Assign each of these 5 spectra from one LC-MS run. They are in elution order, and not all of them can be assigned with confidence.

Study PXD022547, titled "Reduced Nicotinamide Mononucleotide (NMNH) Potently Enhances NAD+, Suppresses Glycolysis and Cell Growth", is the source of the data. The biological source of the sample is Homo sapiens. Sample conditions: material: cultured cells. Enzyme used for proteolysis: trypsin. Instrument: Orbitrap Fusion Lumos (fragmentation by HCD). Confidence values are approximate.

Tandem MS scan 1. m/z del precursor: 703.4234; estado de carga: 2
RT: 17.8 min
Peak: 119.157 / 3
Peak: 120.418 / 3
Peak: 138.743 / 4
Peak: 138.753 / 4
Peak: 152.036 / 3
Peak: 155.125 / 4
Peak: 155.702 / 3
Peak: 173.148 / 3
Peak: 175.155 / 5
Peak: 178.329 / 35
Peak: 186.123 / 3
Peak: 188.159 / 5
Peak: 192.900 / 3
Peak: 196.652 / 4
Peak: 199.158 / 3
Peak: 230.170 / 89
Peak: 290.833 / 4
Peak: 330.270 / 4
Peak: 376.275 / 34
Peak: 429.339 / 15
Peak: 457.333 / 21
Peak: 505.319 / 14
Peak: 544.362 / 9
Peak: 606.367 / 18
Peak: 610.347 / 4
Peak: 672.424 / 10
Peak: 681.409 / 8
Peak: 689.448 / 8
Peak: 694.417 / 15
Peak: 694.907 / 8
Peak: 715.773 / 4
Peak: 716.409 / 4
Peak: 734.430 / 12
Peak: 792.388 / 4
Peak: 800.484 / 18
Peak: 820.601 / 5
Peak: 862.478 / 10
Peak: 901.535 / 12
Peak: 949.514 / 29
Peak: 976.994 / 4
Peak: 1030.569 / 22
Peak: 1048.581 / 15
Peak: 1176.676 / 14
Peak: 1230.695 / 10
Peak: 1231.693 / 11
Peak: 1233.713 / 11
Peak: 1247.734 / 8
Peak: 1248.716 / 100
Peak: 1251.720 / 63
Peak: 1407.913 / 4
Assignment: K(tmt)VSQQTEK(tmt)
Posterior probability: 85%
Runners-up: (tmt)-KVSQQTEK(tmt) (10%)
Localization is not certain.
Precursor error: -1.4 ppm; Intensity explained: 51%; Protein match: Programmed cell death protein 5 (PDCD5, O14737); Protein positions: 98-105; Order not shown by the fragments: none
Labelled peaks for the leading candidate:
Peak: 119.157 / 3 "?"
Peak: 120.418 / 3 "?"
Peak: 138.743 / 4 "?"
Peak: 138.753 / 4 "?"
Peak: 152.036 / 3 "?"
Peak: 155.125 / 4 "?"
Peak: 155.702 / 3 "?"
Peak: 173.148 / 3 "?"
Peak: 175.155 / 5 "?"
Peak: 178.329 / 35 "?"
Peak: 186.123 / 3 "?"
Peak: 188.159 / 5 "?"
Peak: 192.900 / 3 "?"
Peak: 196.652 / 4 "?"
Peak: 199.158 / 3 "?"
Peak: 230.170 / 89 "whole tag"
Peak: 290.833 / 4 "?"
Peak: 330.270 / 4 "a1"
Peak: 376.275 / 34 "y1"
Peak: 429.339 / 15 "a2"
Peak: 457.333 / 21 "b2"
Peak: 505.319 / 14 "y2"
Peak: 544.362 / 9 "b3"
Peak: 606.367 / 18 "y3"
Peak: 610.347 / 4 "?"
Peak: 672.424 / 10 "b4"
Peak: 681.409 / 8 "?"
Peak: 689.448 / 8 "?"
Peak: 694.417 / 15 "prec-H2O(2+)"
Peak: 694.907 / 8 "prec-NH3(2+)"
Peak: 715.773 / 4 "?"
Peak: 716.409 / 4 "y4-H2O"
Peak: 734.430 / 12 "y4"
Peak: 792.388 / 4 "?"
Peak: 800.484 / 18 "b5"
Peak: 820.601 / 5 "?"
Peak: 862.478 / 10 "y5"
Peak: 901.535 / 12 "b6"
Peak: 949.514 / 29 "y6"
Peak: 976.994 / 4 "?"
Peak: 1030.569 / 22 "b7"
Peak: 1048.581 / 15 "y7"
Peak: 1176.676 / 14 "?"
Peak: 1230.695 / 10 "?"
Peak: 1231.693 / 11 "?"
Peak: 1233.713 / 11 "?"
Peak: 1247.734 / 8 "?"
Peak: 1248.716 / 100 "?"
Peak: 1251.720 / 63 "?"
Peak: 1407.913 / 4 "?"

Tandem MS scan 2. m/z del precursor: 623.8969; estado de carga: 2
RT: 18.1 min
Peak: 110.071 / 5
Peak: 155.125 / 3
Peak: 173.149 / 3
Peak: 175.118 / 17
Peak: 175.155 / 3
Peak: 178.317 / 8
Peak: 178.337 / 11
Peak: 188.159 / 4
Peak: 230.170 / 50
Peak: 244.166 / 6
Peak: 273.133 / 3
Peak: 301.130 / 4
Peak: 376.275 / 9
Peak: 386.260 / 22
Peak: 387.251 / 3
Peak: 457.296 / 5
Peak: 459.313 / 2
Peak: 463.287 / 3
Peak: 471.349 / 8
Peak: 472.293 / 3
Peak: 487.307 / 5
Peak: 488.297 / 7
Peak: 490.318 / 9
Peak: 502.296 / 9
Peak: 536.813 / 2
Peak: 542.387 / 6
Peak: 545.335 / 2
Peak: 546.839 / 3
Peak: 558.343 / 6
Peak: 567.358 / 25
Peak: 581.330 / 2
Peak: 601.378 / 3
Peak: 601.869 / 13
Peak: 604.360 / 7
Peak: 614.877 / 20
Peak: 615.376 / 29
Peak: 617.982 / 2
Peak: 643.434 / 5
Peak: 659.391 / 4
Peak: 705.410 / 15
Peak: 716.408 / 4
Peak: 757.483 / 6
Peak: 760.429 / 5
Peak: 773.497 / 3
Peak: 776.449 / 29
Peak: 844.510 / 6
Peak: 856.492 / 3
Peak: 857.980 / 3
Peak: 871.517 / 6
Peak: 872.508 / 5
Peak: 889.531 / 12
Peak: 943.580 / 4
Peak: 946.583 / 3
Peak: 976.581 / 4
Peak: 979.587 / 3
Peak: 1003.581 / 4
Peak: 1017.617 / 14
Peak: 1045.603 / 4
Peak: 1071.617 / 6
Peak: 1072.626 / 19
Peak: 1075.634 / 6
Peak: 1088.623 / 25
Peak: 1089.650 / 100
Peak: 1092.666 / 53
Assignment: IK(tmt)ATNNK(tmt)
Posterior probability: 99%
Precursor error: -1.5 ppm; Intensity explained: 31%; Protein match: Thioredoxin reductase 1, cytoplasmic (TXNRD1, Q16881); Protein positions: 290-296; Order not shown by the fragments: none
Labelled peaks:
Peak: 110.071 / 5 "?"
Peak: 155.125 / 3 "?"
Peak: 173.149 / 3 "?"
Peak: 175.118 / 17 "?"
Peak: 175.155 / 3 "?"
Peak: 178.317 / 8 "?"
Peak: 178.337 / 11 "?"
Peak: 188.159 / 4 "?"
Peak: 230.170 / 50 "whole tag"
Peak: 244.166 / 6 "?"
Peak: 273.133 / 3 "?"
Peak: 301.130 / 4 "?"
Peak: 376.275 / 9 "y1"
Peak: 386.260 / 22 "?"
Peak: 387.251 / 3 "?"
Peak: 457.296 / 5 "?"
Peak: 459.313 / 2 "?"
Peak: 463.287 / 3 "?"
Peak: 471.349 / 8 "b2"
Peak: 472.293 / 3 "?"
Peak: 487.307 / 5 "?"
Peak: 488.297 / 7 "?"
Peak: 490.318 / 9 "y2"
Peak: 502.296 / 9 "?"
Peak: 536.813 / 2 "?"
Peak: 542.387 / 6 "b3"
Peak: 545.335 / 2 "?"
Peak: 546.839 / 3 "?"
Peak: 558.343 / 6 "y6-H2O(2+)"
Peak: 567.358 / 25 "y6(2+)"
Peak: 581.330 / 2 "?"
Peak: 601.378 / 3 "?"
Peak: 601.869 / 13 "?"
Peak: 604.360 / 7 "y3"
Peak: 614.877 / 20 "?"
Peak: 615.376 / 29 "prec-NH3(2+)"
Peak: 617.982 / 2 "?"
Peak: 643.434 / 5 "b4"
Peak: 659.391 / 4 "?"
Peak: 705.410 / 15 "y4"
Peak: 716.408 / 4 "?"
Peak: 757.483 / 6 "b5"
Peak: 760.429 / 5 "?"
Peak: 773.497 / 3 "?"
Peak: 776.449 / 29 "y5"
Peak: 844.510 / 6 "?"
Peak: 856.492 / 3 "?"
Peak: 857.980 / 3 "?"
Peak: 871.517 / 6 "b6"
Peak: 872.508 / 5 "?"
Peak: 889.531 / 12 "?"
Peak: 943.580 / 4 "?"
Peak: 946.583 / 3 "?"
Peak: 976.581 / 4 "?"
Peak: 979.587 / 3 "?"
Peak: 1003.581 / 4 "?"
Peak: 1017.617 / 14 "?"
Peak: 1045.603 / 4 "?"
Peak: 1071.617 / 6 "?"
Peak: 1072.626 / 19 "?"
Peak: 1075.634 / 6 "?"
Peak: 1088.623 / 25 "?"
Peak: 1089.650 / 100 "?"
Peak: 1092.666 / 53 "?"

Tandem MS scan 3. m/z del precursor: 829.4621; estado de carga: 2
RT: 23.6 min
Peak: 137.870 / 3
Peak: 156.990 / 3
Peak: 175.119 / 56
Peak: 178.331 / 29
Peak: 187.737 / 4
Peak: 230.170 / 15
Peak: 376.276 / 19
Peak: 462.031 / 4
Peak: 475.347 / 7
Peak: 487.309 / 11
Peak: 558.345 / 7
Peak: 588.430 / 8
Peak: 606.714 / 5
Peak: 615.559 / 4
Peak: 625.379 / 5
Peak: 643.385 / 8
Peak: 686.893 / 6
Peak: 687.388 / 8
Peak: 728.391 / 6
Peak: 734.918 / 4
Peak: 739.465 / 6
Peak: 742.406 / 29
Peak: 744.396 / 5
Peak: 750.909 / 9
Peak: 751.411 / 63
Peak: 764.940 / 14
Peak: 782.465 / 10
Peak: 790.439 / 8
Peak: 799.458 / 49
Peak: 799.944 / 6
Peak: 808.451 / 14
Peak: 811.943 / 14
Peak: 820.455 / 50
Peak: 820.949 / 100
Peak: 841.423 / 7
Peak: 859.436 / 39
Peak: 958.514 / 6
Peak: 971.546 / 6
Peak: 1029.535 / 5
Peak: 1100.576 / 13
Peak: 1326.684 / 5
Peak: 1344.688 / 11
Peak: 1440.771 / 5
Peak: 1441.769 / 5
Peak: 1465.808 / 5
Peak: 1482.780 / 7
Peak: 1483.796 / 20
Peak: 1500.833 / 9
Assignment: EK(tmt)AEGDVAALNRR
Posterior probability: 99%
Precursor error: -0.8 ppm; Intensity explained: 55%; Protein match: Tropomyosin alpha-4 chain (TPM4, P67936); Protein positions: 43-55; Order not shown by the fragments: L10-R12
Labelled peaks:
Peak: 137.870 / 3 "?"
Peak: 156.990 / 3 "?"
Peak: 175.119 / 56 "y1"
Peak: 178.331 / 29 "?"
Peak: 187.737 / 4 "?"
Peak: 230.170 / 15 "whole tag"
Peak: 376.276 / 19 "?"
Peak: 462.031 / 4 "?"
Peak: 475.347 / 7 "?"
Peak: 487.309 / 11 "b2"
Peak: 558.345 / 7 "b3"
Peak: 588.430 / 8 "?"
Peak: 606.714 / 5 "?"
Peak: 615.559 / 4 "?"
Peak: 625.379 / 5 "?"
Peak: 643.385 / 8 "?"
Peak: 686.893 / 6 "?"
Peak: 687.388 / 8 "b4"
Peak: 728.391 / 6 "?"
Peak: 734.918 / 4 "?"
Peak: 739.465 / 6 "?"
Peak: 742.406 / 29 "b12(2+)"
Peak: 744.396 / 5 "b5"
Peak: 750.909 / 9 "?"
Peak: 751.411 / 63 "?"
Peak: 764.940 / 14 "y12(2+)"
Peak: 782.465 / 10 "y7-NH3"
Peak: 790.439 / 8 "?"
Peak: 799.458 / 49 "?"
Peak: 799.944 / 6 "?"
Peak: 808.451 / 14 "?"
Peak: 811.943 / 14 "?"
Peak: 820.455 / 50 "prec-H2O(2+)"
Peak: 820.949 / 100 "prec-NH3(2+)"
Peak: 841.423 / 7 "b6-H2O"
Peak: 859.436 / 39 "b6"
Peak: 958.514 / 6 "b7"
Peak: 971.546 / 6 "y9"
Peak: 1029.535 / 5 "b8"
Peak: 1100.576 / 13 "b9"
Peak: 1326.684 / 5 "?"
Peak: 1344.688 / 11 "?"
Peak: 1440.771 / 5 "?"
Peak: 1441.769 / 5 "?"
Peak: 1465.808 / 5 "b12-H2O"
Peak: 1482.780 / 7 "?"
Peak: 1483.796 / 20 "b12"
Peak: 1500.833 / 9 "?"

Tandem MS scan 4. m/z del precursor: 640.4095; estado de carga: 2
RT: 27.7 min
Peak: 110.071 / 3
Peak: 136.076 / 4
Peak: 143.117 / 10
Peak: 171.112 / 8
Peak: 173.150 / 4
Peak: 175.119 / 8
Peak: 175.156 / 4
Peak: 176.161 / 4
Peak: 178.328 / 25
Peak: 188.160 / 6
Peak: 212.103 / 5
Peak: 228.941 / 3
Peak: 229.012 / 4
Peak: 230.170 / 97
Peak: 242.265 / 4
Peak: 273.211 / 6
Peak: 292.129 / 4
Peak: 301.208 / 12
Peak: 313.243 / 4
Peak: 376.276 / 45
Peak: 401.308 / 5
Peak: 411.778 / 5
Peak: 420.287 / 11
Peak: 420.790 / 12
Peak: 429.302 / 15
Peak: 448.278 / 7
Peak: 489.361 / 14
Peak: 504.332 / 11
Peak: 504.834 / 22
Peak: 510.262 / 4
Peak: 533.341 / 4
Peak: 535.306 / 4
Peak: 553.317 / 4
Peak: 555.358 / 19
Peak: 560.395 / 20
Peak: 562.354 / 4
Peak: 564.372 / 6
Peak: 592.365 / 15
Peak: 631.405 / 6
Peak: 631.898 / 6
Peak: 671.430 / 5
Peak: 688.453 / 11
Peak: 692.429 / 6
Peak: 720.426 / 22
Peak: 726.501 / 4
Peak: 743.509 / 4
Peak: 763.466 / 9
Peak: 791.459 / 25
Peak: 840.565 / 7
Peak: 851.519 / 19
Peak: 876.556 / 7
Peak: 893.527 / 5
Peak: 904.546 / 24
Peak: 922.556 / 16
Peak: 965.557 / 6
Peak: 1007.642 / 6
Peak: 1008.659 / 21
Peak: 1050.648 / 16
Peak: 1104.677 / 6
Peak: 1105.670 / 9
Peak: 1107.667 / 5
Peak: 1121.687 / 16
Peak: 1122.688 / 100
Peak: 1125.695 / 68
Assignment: K(tmt)AYQAIK(tmt)
Posterior probability: 25%
Runners-up: (tmt)-KYAQAIK(tmt) (25%); K(tmt)YAQAIK(tmt) (15%)
Labelled peaks for the leading candidate:
Peak: 110.071 / 3 "?"
Peak: 136.076 / 4 "Y immonium"
Peak: 143.117 / 10 "?"
Peak: 171.112 / 8 "?"
Peak: 173.150 / 4 "?"
Peak: 175.119 / 8 "?"
Peak: 175.156 / 4 "?"
Peak: 176.161 / 4 "?"
Peak: 178.328 / 25 "?"
Peak: 188.160 / 6 "?"
Peak: 212.103 / 5 "?"
Peak: 228.941 / 3 "?"
Peak: 229.012 / 4 "?"
Peak: 230.170 / 97 "whole tag"
Peak: 242.265 / 4 "?"
Peak: 273.211 / 6 "?"
Peak: 292.129 / 4 "?"
Peak: 301.208 / 12 "?"
Peak: 313.243 / 4 "?"
Peak: 376.276 / 45 "y1"
Peak: 401.308 / 5 "a2"
Peak: 411.778 / 5 "?"
Peak: 420.287 / 11 "?"
Peak: 420.790 / 12 "?"
Peak: 429.302 / 15 "b2"
Peak: 448.278 / 7 "?"
Peak: 489.361 / 14 "y2"
Peak: 504.332 / 11 "?"
Peak: 504.834 / 22 "?"
Peak: 510.262 / 4 "?"
Peak: 533.341 / 4 "?"
Peak: 535.306 / 4 "?"
Peak: 553.317 / 4 "?"
Peak: 555.358 / 19 "?"
Peak: 560.395 / 20 "y3"
Peak: 562.354 / 4 "?"
Peak: 564.372 / 6 "a3"
Peak: 592.365 / 15 "b3"
Peak: 631.405 / 6 "prec-H2O(2+)"
Peak: 631.898 / 6 "prec-NH3(2+)"
Peak: 671.430 / 5 "y4-NH3"
Peak: 688.453 / 11 "y4"
Peak: 692.429 / 6 "a4"
Peak: 720.426 / 22 "b4"
Peak: 726.501 / 4 "?"
Peak: 743.509 / 4 "?"
Peak: 763.466 / 9 "a5"
Peak: 791.459 / 25 "b5"
Peak: 840.565 / 7 "?"
Peak: 851.519 / 19 "y5"
Peak: 876.556 / 7 "a6"
Peak: 893.527 / 5 "?"
Peak: 904.546 / 24 "b6"
Peak: 922.556 / 16 "y6"
Peak: 965.557 / 6 "?"
Peak: 1007.642 / 6 "?"
Peak: 1008.659 / 21 "?"
Peak: 1050.648 / 16 "?"
Peak: 1104.677 / 6 "?"
Peak: 1105.670 / 9 "?"
Peak: 1107.667 / 5 "?"
Peak: 1121.687 / 16 "?"
Peak: 1122.688 / 100 "?"
Peak: 1125.695 / 68 "?"

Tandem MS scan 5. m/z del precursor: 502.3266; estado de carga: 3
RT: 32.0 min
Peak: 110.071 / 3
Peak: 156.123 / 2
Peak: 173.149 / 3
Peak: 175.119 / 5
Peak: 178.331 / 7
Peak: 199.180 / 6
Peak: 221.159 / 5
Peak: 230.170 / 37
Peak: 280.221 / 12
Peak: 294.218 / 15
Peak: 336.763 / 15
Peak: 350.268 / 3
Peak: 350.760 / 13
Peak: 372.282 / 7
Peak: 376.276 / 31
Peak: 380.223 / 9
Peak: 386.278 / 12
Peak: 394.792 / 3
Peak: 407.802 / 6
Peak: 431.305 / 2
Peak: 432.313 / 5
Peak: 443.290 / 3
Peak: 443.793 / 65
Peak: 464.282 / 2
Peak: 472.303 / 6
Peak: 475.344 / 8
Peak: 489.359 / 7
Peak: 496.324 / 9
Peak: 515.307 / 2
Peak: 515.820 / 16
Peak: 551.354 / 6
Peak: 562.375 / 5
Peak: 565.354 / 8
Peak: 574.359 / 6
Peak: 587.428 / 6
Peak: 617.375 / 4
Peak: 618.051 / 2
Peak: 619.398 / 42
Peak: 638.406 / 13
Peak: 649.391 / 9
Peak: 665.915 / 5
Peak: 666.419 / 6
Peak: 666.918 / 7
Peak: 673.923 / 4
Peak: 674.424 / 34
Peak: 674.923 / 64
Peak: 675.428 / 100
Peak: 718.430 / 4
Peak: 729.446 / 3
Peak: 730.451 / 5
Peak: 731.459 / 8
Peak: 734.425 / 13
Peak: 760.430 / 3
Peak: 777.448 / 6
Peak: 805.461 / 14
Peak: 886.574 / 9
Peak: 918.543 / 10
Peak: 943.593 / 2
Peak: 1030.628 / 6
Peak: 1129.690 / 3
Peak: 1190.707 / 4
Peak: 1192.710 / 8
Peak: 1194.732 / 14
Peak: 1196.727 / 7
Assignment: (tmt)-K(tmt)IADGSVK(tmt)
Posterior probability: 99%
Precursor error: -0.9 ppm; Intensity explained: 43%; Termini: one end was not made by the enzyme; Order not shown by the fragments: none
Labelled peaks:
Peak: 110.071 / 3 "?"
Peak: 156.123 / 2 "?"
Peak: 173.149 / 3 "?"
Peak: 175.119 / 5 "?"
Peak: 178.331 / 7 "?"
Peak: 199.180 / 6 "?"
Peak: 221.159 / 5 "?"
Peak: 230.170 / 37 "whole tag"
Peak: 280.221 / 12 "?"
Peak: 294.218 / 15 "b1(2+)"
Peak: 336.763 / 15 "?"
Peak: 350.268 / 3 "?"
Peak: 350.760 / 13 "b2(2+)"
Peak: 372.282 / 7 "?"
Peak: 376.276 / 31 "y1"
Peak: 380.223 / 9 "?"
Peak: 386.278 / 12 "b3(2+)"
Peak: 394.792 / 3 "?"
Peak: 407.802 / 6 "?"
Peak: 431.305 / 2 "?"
Peak: 432.313 / 5 "?"
Peak: 443.290 / 3 "?"
Peak: 443.793 / 65 "b4(2+)"
Peak: 464.282 / 2 "?"
Peak: 472.303 / 6 "b5(2+)"
Peak: 475.344 / 8 "y2"
Peak: 489.359 / 7 "?"
Peak: 496.324 / 9 "prec-H2O(3+)"
Peak: 515.307 / 2 "?"
Peak: 515.820 / 16 "b6(2+)"
Peak: 551.354 / 6 "?"
Peak: 562.375 / 5 "y3"
Peak: 565.354 / 8 "b7(2+)"
Peak: 574.359 / 6 "?"
Peak: 587.428 / 6 "b1"
Peak: 617.375 / 4 "?"
Peak: 618.051 / 2 "?"
Peak: 619.398 / 42 "y4"
Peak: 638.406 / 13 "?"
Peak: 649.391 / 9 "?"
Peak: 665.915 / 5 "?"
Peak: 666.419 / 6 "?"
Peak: 666.918 / 7 "?"
Peak: 673.923 / 4 "?"
Peak: 674.424 / 34 "?"
Peak: 674.923 / 64 "?"
Peak: 675.428 / 100 "?"
Peak: 718.430 / 4 "?"
Peak: 729.446 / 3 "?"
Peak: 730.451 / 5 "?"
Peak: 731.459 / 8 "?"
Peak: 734.425 / 13 "y5"
Peak: 760.430 / 3 "?"
Peak: 777.448 / 6 "?"
Peak: 805.461 / 14 "y6"
Peak: 886.574 / 9 "b4"
Peak: 918.543 / 10 "y7"
Peak: 943.593 / 2 "b5"
Peak: 1030.628 / 6 "b6"
Peak: 1129.690 / 3 "b7"
Peak: 1190.707 / 4 "?"
Peak: 1192.710 / 8 "?"
Peak: 1194.732 / 14 "?"
Peak: 1196.727 / 7 "?"